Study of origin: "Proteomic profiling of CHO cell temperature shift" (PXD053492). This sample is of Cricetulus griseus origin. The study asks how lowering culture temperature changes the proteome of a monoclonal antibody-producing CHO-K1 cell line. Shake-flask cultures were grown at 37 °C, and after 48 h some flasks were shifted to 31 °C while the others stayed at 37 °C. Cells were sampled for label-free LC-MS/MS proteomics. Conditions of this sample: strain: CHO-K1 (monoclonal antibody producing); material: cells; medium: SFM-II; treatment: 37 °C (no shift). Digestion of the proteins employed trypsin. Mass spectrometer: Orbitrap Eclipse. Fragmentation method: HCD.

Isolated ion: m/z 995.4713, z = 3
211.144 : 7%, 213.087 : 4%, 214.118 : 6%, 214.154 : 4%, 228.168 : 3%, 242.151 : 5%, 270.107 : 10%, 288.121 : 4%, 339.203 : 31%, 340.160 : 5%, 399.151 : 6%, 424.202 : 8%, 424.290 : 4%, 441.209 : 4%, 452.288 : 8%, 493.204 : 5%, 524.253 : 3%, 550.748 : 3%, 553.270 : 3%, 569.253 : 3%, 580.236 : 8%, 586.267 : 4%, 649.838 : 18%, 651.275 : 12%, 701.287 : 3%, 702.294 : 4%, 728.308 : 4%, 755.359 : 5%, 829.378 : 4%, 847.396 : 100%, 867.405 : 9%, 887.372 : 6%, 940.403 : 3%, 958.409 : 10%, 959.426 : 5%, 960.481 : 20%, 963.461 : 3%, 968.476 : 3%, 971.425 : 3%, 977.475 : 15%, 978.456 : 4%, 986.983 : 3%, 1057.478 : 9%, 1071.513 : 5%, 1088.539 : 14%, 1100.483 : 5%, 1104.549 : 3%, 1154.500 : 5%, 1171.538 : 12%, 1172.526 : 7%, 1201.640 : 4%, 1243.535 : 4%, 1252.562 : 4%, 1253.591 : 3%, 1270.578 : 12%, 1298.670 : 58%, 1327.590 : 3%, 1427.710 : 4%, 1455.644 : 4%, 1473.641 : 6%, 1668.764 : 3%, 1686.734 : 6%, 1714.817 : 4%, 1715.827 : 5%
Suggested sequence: NVPNQTTSEEAVGETEPIQIPVASC[+57.0215]ADK, secure, 99%
Elemental formula: C124H202N34O49S | Calculated mass: 2983.4081 Da | Error: -5.4 ppm | Share of listed intensity explained: 72% | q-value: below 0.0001 | Observed mass: 2983.392 Da
Peaks accounted for: 211.144: int PI, 214.118: b(2), 214.154: int IQ-CO, 242.151: int IQ, 339.203: int PIQ, 340.160: int PNQ, 424.202: y(8)++, 441.209: int PNQT, 452.288: int PIQI, 493.204: y(4), 553.270: b(5), 580.236: y(5), 649.838: y(12)++, 651.275: y(6), 755.359: b(7), 829.378: y(8)-H2O, 847.396: y(8), 960.481: y(9), 971.425: b(9), 1071.513: y(10)-NH3, 1088.539: y(10), 1100.483: b(10), 1154.500: b(11)-NH3, 1171.538: b(11), 1201.640: y(11), 1252.562: b(12)-H2O, 1270.578: b(12), 1298.670: y(12), 1327.590: b(13), 1427.710: y(13), 1686.734: b(16), 1714.817: y(16), 1715.827: y(16) M+1